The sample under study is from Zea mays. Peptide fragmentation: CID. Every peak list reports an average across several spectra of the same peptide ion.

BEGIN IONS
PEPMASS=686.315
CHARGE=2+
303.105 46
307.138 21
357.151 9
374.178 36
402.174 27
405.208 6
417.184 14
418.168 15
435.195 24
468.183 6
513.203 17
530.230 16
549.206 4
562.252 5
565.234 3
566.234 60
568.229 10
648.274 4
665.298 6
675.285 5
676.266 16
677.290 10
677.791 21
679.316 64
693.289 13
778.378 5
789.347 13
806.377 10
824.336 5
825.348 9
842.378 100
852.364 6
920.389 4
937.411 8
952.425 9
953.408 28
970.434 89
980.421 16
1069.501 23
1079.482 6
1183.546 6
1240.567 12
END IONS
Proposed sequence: MGNVQYLMQC[Carbamidomethyl]K (very high, 99%)
Formula: C57H94N16O17S3
Explained intensity: 89%
Backbone bonds with an ion: 9 of 10
Stretches of unproven order: C10-K11
Fragment assignments: b3 at 303.11; y2 at 307.14; a4 at 374.18; b4 at 402.17; internal QYL at 405.21; y3-H2O at 417.18; y3-NH3 at 418.17; y3 at 435.20; b5-NH3 at 513.20; b5 at 530.23; y4-NH3 at 549.21; y4 at 566.23; a6 at 665.30; b6-H2O at 675.29; b6-NH3 at 676.27; parent-NH3 2+ at 677.79; y5 at 679.32; b6 at 693.29; a7 at 778.38; b7-NH3 at 789.35; b7 at 806.38; y6-NH3 at 825.35; y6 at 842.38; b8-NH3 at 920.39; b8 at 937.41; y7-NH3 at 953.41; y7 at 970.43; y8 at 1069.50; y9 at 1183.55; y10 at 1240.57